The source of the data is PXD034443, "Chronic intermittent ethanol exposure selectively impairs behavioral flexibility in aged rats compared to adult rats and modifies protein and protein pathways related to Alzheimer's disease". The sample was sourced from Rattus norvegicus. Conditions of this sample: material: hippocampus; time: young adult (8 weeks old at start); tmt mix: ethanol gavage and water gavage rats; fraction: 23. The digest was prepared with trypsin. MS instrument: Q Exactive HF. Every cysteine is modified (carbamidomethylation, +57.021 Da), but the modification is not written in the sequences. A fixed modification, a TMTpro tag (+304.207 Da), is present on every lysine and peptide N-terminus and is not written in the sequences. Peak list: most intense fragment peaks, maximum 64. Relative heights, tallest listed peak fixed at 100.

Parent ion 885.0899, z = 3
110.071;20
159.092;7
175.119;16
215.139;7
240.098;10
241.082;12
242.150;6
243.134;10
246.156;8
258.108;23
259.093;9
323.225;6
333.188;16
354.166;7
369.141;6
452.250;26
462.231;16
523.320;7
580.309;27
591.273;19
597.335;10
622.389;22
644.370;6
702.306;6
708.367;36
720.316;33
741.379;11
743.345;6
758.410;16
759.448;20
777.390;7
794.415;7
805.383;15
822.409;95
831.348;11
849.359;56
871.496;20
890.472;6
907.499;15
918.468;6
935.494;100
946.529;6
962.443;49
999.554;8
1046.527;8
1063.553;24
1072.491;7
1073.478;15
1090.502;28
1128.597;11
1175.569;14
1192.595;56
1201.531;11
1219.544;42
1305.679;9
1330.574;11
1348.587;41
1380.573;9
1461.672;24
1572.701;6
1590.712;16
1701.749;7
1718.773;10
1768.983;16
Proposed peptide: M(+15.99)QQNIQELEEQLEEEESAR (99%)
PTMs: oxidation on M1
Chemical formula: C102[13C]7H178N28[15N]2O44S
Mass error: -1.2 ppm
Matched intensity: 86%
Bonds covered: 18 of 18
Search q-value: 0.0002
From protein: Myosin-9 (Myh9, Q62812)
Residues: 941-959
Taxon: Rattus norvegicus
Observed mass: 2652.248 Da
Order not fixed by the main ion series: none
Assignments: 175.119 [y1 +R] | 246.156 [y2 +A] | 333.188 [y3 +S] | 462.231 [y4 +E] | 591.273 [y5 +E] | 720.316 [y6 +E] | 849.359 [y7 +E] | 962.443 [y8 +L] | 1090.502 [y9 +Q] | 1219.544 [y10 +E] | 1348.587 [y11 +E] | 1461.672 [y12 +L] | 1590.712 [y13 +E] | 1718.773 [y14 +Q] | 452.250 [b1 +M(+15.99)] | 580.309 [b2 +Q] | 708.367 [b3 +Q] | 822.409 [b4 +N] | 935.494 [b5 +I] | 1063.553 [b6 +Q] | 1192.595 [b7 +E] | 1305.679 [b8 +L] | 702.306 [y6-H2O] | 831.348 [y7-H2O] | 1072.491 [y9-H2O] | 1073.478 [y9-NH3] | 1201.531 [y10-H2O] | 1330.574 [y11-H2O] | 1572.701 [y13-H2O] | 1701.749 [y14-NH3] | 644.370 [b3-CH4SO] | 758.410 [b4-CH4SO] | 805.383 [b4-NH3] | 871.496 [b5-CH4SO] | 918.468 [b5-NH3] | 999.554 [b6-CH4SO] | 1046.527 [b6-NH3] | 1128.597 [b7-CH4SO] | 1175.569 [b7-NH3] | 794.415 [a4] | 907.499 [a5] | 215.139 [EL-CO internal] | 240.098 [QE-H2O internal] | 241.082 [EE-H2O internal] | 242.150 [IQ internal] | 243.134 [EL internal] | 258.108 [QE internal] | 259.093 [EE internal]